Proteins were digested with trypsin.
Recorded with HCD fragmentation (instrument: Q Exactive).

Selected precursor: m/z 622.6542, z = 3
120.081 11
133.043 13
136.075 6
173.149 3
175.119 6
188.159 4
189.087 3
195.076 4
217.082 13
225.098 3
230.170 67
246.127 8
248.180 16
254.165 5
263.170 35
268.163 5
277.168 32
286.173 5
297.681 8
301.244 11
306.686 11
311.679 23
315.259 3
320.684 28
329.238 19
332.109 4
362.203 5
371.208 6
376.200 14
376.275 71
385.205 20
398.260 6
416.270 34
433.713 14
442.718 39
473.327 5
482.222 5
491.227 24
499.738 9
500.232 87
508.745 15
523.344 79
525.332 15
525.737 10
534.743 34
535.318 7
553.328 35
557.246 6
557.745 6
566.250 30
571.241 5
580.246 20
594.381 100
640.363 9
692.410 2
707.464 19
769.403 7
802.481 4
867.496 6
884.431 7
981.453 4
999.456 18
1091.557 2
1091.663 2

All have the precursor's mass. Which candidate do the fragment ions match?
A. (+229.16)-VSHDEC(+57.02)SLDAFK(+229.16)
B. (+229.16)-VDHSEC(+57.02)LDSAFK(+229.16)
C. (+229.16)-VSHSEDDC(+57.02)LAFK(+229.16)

C

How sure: firm, 99%
Fragment assignments: 120.081 = F immonium, 133.043 = C(cam) immonium, 189.087 = int. SE-CO, 217.082 = int. SE, 225.098 = int. SH, 230.170 = intact tag, 268.163 = b3-H2O++, 277.168 = b3++, 301.244 = a1+, 311.679 = b4-H2O++, 320.684 = b4++, 329.238 = b1+, 332.109 = int. SED, 376.200 = b5-H2O++, 376.275 = y1+, 385.205 = b5++, 398.260 = b2-H2O+, 416.270 = b2+, 433.713 = b6-H2O++, 442.718 = b6++, 491.227 = b7-H2O++, 500.232 = b7++, 523.344 = y2+, 525.332 = a3+, 535.318 = b3-H2O+, 553.328 = b3+, 571.241 = b8-H2O++, 580.246 = b8++, 594.381 = y3+, 640.363 = b4+, 707.464 = y4+, 769.403 = b5+, 867.496 = y5+, 884.431 = b6+, 981.453 = b7-H2O+, 999.456 = b7+